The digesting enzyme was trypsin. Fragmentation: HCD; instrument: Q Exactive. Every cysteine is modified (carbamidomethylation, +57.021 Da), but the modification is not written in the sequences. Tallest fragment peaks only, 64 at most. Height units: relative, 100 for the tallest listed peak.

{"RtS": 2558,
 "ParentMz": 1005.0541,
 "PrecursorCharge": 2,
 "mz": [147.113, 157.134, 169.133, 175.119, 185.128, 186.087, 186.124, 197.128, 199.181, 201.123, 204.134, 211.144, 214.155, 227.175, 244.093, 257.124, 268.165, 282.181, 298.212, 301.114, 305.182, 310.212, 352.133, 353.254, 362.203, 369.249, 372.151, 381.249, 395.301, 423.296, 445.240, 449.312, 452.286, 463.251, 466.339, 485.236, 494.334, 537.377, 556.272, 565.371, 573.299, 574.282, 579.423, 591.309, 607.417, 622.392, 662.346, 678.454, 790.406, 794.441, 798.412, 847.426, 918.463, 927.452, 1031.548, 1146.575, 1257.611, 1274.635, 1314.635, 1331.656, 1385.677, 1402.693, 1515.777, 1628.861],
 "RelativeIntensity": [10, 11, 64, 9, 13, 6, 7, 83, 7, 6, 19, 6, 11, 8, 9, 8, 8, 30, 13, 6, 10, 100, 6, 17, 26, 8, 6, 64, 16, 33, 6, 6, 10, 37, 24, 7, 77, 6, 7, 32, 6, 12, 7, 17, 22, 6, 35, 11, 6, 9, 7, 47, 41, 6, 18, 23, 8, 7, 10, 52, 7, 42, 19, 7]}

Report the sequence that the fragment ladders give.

Since the precursor at m/z 1005.0541 has charge 2+, its neutral mass is 2008.094 Da.

In the y series, reading runs from the C-terminus and begins at water plus a proton (19.018):
y1 147.113: +128.095 = K
y2 204.134: +57.021 = G
y3 305.182: +101.048 = T
y4 362.203: +57.021 = G
y5 463.251: +101.048 = T
y6 591.309: +128.058 = Q
y7 662.346: +71.037 = A
y8 790.406: +128.060 = Q
y9 847.426: +57.020 = G
y10 918.463: +71.037 = A
y11 1031.548: +113.085 = L/I
y12 1146.575: +115.027 = D
y13 1274.635: +128.060 = Q
y14 1331.656: +57.021 = G
y15 1402.693: +71.037 = A
y16 1515.777: +113.084 = L/I
y17 1628.861: +113.084 = L/I
Mass difference, last y ion to MH+: 380.24 = a gap (residues unknown)

The b series is read from the N-terminus and starts from a proton (1.007):
b2 185.128: +184.121 = a gap (could be A + L/I, in either order)
b3 282.181: +97.053 = P
b4 381.249: +99.068 = V
b5 494.334: +113.085 = L/I
b6 607.417: +113.083 = L/I
b7 678.454: +71.037 = A

The steps fix <184.121>PVLLAGQDLAGQAQTGTGK, where a mass stands for residues that they leave open. L = Leu or Ile.

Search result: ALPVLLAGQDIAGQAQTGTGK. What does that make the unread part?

184.121 = AL (calculated 184.121)
Peptide mass: 2008.095 Da (calculated).

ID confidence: 0.99
What each peak is: y1 147.113, a2 157.134, int(PV-CO) 169.133, b2 185.128, int(GQ) 186.087, y2-H2O 186.124, int(PV) 197.128, int(LL-CO) 199.181, y2 204.134, int(LP) 211.144, int(LL) 227.175, int(QD) 244.093, int(AGQ) 257.124, b3 282.181, int(LLA) 298.212, int(GQD) 301.114, y3 305.182, int(LPV) 310.212, a4 353.254, y4 362.203, int(AGQD) 372.151, b4 381.249, int(LPVL) 423.296, y5-H2O 445.240, y5 463.251, a5 466.339, b5 494.334, y6-H2O 573.299, y6-NH3 574.282, a6 579.423, y6 591.309, b6 607.417, y7 662.346, b7 678.454, y8 790.406, y9 847.426, y10 918.463, y11 1031.548, y12 1146.575, y13-NH3 1257.611, y13 1274.635, y14-NH3 1314.635, y14 1331.656, y15-NH3 1385.677, y15 1402.693, y16 1515.777, y17 1628.861